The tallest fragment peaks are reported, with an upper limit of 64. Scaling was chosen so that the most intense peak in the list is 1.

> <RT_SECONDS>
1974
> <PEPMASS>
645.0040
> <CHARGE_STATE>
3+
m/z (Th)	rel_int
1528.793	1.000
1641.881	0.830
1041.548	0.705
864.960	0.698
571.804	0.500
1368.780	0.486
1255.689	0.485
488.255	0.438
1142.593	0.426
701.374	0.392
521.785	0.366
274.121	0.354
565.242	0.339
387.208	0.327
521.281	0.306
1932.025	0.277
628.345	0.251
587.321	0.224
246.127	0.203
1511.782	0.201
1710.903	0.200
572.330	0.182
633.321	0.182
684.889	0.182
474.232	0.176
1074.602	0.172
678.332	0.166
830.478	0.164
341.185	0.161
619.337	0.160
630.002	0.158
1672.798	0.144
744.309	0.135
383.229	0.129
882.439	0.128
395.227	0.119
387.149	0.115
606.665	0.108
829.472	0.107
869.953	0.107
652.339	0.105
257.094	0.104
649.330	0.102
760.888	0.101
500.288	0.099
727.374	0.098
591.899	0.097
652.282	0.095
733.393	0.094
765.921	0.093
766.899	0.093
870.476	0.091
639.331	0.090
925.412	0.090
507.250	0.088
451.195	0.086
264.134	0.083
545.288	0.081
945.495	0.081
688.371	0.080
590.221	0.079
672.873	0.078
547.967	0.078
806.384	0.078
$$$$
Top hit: [Carbamidomethyl]-FSLC[Carbamidomethyl]ILTPDKEHFIR
Probability correct: 0.85
Modified residues: carbamidomethylation on the N-terminus and carbamidomethylation on C4
Cleavages seen: 10 of 14
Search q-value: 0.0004
Neutral mass: 1931.990 Da
Order taken from the database: P8-D9, H12-R15
Assigned peaks:
ion	m/z
a2	264.134
b2-H2O	274.121
PDK internal	341.185
b3-H2O	387.208
C[Carbamidomethyl]ILT internal	488.255
LC[Carbamidomethyl]IL internal	500.288
y8²⁺	521.281
y8²⁺+i	521.785
y13³⁺	547.967
b4	565.242
y9²⁺	571.804
y4	572.330
y10-H2O²⁺	619.337
y10²⁺	628.345
p-NH3³⁺	639.331
b5	678.332
y11²⁺	684.889
y5	701.374
y6	829.472
y14²⁺	864.960
y8	1041.548
y9	1142.593
y10	1255.689
y11	1368.780
y12-NH3	1511.782
y12	1528.793
y13	1641.881
y14-H2O	1710.903

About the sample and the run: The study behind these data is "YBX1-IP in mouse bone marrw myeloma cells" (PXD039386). Source organism: Mus musculus. The sample: material: bone marrow myeloma cells; treatment: immunoprecipitation with anti-YBX1 antibody; extract: YBX1 immunoprecipitate, in-gel trypsin digest. The proteins were cleaved with trypsin. Instrument and fragmentation method: Q Exactive HF, CID.